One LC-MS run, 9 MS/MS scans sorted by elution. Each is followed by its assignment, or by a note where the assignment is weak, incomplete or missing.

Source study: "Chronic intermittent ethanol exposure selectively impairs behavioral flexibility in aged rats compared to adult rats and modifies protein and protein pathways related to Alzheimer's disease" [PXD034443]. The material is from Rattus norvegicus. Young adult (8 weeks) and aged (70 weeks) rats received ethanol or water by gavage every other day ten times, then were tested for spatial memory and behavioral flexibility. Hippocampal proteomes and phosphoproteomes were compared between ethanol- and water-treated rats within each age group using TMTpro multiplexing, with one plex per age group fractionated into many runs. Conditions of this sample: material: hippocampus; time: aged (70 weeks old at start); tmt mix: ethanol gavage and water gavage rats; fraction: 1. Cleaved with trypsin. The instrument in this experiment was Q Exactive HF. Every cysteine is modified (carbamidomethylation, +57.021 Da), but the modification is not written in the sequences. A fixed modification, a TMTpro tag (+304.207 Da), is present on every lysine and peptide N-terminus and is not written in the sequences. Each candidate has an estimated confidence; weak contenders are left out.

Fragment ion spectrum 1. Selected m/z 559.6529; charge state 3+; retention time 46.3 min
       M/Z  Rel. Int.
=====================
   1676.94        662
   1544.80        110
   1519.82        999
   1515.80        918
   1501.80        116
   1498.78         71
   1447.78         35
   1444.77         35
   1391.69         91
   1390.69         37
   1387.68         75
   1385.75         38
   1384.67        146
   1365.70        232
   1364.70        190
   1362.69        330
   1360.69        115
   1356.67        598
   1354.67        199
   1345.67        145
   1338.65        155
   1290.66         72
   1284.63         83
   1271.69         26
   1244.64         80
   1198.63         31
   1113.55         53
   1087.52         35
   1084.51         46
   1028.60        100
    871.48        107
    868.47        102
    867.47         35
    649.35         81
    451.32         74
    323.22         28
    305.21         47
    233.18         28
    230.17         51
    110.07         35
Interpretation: no peptide assigned
Neutral mass: 1675.937 Da

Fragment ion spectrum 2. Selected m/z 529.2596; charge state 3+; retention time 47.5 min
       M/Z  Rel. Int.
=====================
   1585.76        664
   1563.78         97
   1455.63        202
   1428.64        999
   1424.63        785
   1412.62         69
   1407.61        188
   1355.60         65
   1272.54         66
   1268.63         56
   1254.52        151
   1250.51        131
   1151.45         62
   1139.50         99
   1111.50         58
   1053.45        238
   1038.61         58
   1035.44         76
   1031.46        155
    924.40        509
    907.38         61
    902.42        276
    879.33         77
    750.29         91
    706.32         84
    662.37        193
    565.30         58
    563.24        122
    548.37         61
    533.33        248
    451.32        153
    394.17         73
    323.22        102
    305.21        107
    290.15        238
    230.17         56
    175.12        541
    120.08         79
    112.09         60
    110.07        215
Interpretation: IDEPLEGSEDR plus a sodium ion in place of a proton (+21.982 Da), site not determined, 90%
From protein: Heterogeneous nuclear ribonucleoprotein K (Hnrnpk, P61980)
Neutral mass: 1584.757 Da
Explained peaks: 112.09 is immonium R-NH3; 175.12 is y1; 290.15 is y2; 305.21 is cleaved tag; 533.33 is b2; 563.24 is y5; 662.37 is b3; 907.38 is y8-NH3; 924.40 is y8; 1035.44 is y9-H2O; 1053.45 is y9; 1151.45 is y10-NH3; 1585.76 is parent

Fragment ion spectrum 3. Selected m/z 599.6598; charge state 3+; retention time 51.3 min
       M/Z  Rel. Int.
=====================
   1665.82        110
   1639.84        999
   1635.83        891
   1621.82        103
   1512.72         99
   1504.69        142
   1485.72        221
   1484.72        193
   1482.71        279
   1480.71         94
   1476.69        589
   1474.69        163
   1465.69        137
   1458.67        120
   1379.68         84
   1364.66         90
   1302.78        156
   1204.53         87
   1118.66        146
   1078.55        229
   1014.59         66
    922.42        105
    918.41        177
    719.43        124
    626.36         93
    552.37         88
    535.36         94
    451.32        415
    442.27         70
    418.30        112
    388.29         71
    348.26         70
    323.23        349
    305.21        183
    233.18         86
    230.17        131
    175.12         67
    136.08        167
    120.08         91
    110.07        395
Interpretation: LVSDANEQYK and a sodium ion in place of a proton (+21.982 Da), position not fixed by the fragments, 25%
Neutral mass: 1795.958 Da
Explained peaks: 136.08 is immonium Y; 305.21 is cleaved tag; 418.30 is b1; 451.32 is y1; 719.43 is b4; 1078.55 is y6; 1379.68 is y9

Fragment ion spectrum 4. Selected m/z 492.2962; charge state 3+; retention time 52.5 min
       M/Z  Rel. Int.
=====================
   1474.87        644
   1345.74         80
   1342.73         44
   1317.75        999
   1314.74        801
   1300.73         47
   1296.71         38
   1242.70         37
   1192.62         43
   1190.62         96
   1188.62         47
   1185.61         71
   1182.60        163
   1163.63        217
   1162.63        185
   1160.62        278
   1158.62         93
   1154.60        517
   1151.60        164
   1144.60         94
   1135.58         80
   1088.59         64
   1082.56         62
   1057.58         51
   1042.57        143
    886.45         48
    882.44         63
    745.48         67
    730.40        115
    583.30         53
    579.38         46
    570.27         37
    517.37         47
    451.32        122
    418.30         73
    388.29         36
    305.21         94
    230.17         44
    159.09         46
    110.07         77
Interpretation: IVVEEGAK + a sodium ion in place of a proton (+21.982 Da) (site open), 35%
Neutral mass: 1473.867 Da
Explained peaks: 305.21 is cleaved tag; 418.30 is b1; 451.32 is y1; 517.37 is b2; 579.38 is y3; 730.40 is y4; 745.48 is b4; 1057.58 is y7; 1474.87 is parent

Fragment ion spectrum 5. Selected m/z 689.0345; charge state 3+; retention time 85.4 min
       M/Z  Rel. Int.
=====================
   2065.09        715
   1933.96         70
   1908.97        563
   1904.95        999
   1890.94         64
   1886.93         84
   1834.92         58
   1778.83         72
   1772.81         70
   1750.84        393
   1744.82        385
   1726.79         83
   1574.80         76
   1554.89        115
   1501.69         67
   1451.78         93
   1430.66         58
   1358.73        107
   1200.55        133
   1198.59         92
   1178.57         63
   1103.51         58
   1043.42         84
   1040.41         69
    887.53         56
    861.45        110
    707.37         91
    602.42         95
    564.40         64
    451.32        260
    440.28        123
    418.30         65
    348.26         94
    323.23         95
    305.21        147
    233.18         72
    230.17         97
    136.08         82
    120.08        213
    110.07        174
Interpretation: WTDENIDMVALK, carrying a sodium ion in place of a proton (+21.982 Da) at an undetermined site, 40%
Neutral mass: 2064.082 Da
Explained peaks: 305.21 is cleaved tag; 451.32 is y1; 564.40 is y2; 707.37 is b3; 1200.55 is b7; 1358.73 is y9; 1430.66 is b9; 1501.69 is b10; 1574.80 is y11; 2065.09 is parent

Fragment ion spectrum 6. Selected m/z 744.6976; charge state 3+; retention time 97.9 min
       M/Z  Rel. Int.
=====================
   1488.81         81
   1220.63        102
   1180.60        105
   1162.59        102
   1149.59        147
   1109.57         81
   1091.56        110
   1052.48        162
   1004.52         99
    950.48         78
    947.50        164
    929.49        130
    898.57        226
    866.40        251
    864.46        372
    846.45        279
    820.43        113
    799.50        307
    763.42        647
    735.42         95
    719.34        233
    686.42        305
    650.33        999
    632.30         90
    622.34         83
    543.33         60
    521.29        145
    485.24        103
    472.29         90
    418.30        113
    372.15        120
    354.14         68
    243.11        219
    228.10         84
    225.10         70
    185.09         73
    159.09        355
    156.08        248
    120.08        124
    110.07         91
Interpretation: SEEITTGSAWFSFLESH, 99%
Elemental formula: C95[13C]7H147N21[15N]2O33
Precursor mass error: +0.1 ppm
Intensity explained: 74%
From protein: Astrocytic phosphoprotein PEA-15 (Pea15, Q5U318)
Neutral mass: 2231.071 Da
Cleavage: one end was not made by the enzyme
Explained peaks: 110.07 is immonium H; 120.08 is immonium F; 156.08 is y1; 159.09 is immonium W; 225.10 is y2-H2O; 243.11 is y2; 354.14 is y3-H2O; 372.15 is y3; 485.24 is y4; 521.29 is b2; 622.34 is a3; 632.30 is y5; 650.33 is b3; 719.34 is y6; 735.42 is a4; 763.42 is b4; 846.45 is b5-H2O; 864.46 is b5; 866.40 is y7; 947.50 is b6-H2O; 1004.52 is b7-H2O; 1052.48 is y8; 1091.56 is b8-H2O; 1109.57 is b8; 1162.59 is b9-H2O; 1180.60 is b9

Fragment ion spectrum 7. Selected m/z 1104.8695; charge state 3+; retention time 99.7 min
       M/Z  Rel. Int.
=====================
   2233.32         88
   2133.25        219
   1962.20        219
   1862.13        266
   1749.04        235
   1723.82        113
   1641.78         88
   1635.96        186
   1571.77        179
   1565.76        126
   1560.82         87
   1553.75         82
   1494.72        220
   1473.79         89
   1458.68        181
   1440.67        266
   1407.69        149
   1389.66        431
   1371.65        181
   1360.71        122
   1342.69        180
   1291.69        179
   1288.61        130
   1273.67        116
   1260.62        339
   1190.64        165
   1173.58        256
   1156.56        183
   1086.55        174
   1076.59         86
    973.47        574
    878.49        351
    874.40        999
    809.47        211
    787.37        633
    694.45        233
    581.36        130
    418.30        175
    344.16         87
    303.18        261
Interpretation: IYIDS(ph)PTNTSISAASFSSLVSPQGSDGAR, 98%
Elemental formula: C133[13C]7H224N35[15N]2O53P
Precursor mass error: -0.5 ppm
Intensity explained: 74%
From protein: Sphingomyelin phosphodiesterase 3 (Smpd3, O35049)
Neutral mass: 3311.587 Da
Explained peaks: 303.18 is y3; 418.30 is b1; 581.36 is b2; 694.45 is b3; 787.37 is y8; 809.47 is b4; 874.40 is y9; 878.49 is b5-H3PO4; 973.47 is y10; 1076.59 is b7-H3PO4; 1086.55 is y11; 1156.56 is b7-H2O; 1173.58 is y12; 1190.64 is b8-H3PO4; 1260.62 is y13; 1288.61 is b8; 1291.69 is b9-H3PO4; 1371.65 is b9-H2O; 1389.66 is b9; 1407.69 is y14; 1458.68 is b10-H2O; 1494.72 is y15; 1565.76 is y16; 1571.77 is b11-H2O; 1723.82 is y18

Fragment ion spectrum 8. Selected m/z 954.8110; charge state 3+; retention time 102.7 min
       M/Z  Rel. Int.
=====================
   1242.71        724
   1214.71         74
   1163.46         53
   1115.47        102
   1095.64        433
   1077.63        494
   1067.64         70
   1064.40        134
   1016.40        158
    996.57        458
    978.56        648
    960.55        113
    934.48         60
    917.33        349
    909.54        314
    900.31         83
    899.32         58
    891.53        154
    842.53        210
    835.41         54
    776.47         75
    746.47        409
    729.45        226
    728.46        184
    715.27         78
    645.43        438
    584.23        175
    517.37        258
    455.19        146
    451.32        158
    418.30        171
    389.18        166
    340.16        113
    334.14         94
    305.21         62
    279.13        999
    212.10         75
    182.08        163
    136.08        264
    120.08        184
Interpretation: LVQTYSVFPNQDEMSDVVVQPY, 90%
Elemental formula: C123[13C]7H197N27[15N]2O41S
Precursor mass error: -0.2 ppm
Intensity explained: 81%
Neutral mass: 2861.411 Da
Cleavage: one end was not made by the enzyme
Explained peaks: 120.08 is immonium F; 136.08 is immonium Y; 182.08 is y1; 212.10 is int(PN); 279.13 is y2; 305.21 is cleaved tag; 340.16 is int(PNQ); 389.18 is y3-H2O; 418.30 is b1; 455.19 is int(PNQD); 517.37 is b2; 584.23 is int(PNQDE); 645.43 is b3; 715.27 is int(PNQDEM); 728.46 is b4-H2O; 729.45 is b4-NH3; 746.47 is b4; 891.53 is b5-H2O; 909.54 is b5; 978.56 is b6-H2O; 996.57 is b6; 1067.64 is a7; 1077.63 is b7-H2O; 1095.64 is b7; 1214.71 is a8; 1242.71 is b8

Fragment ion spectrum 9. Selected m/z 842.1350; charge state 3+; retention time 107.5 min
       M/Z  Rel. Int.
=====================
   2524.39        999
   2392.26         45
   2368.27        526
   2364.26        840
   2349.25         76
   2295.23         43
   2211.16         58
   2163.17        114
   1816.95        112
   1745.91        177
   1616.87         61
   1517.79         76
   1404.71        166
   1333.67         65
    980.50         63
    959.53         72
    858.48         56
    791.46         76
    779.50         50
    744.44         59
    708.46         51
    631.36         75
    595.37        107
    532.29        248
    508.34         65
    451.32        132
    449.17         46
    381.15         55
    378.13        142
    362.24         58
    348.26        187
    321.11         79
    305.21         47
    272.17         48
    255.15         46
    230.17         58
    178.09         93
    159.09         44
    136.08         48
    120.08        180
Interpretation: no reliable match
Neutral mass: 2523.383 Da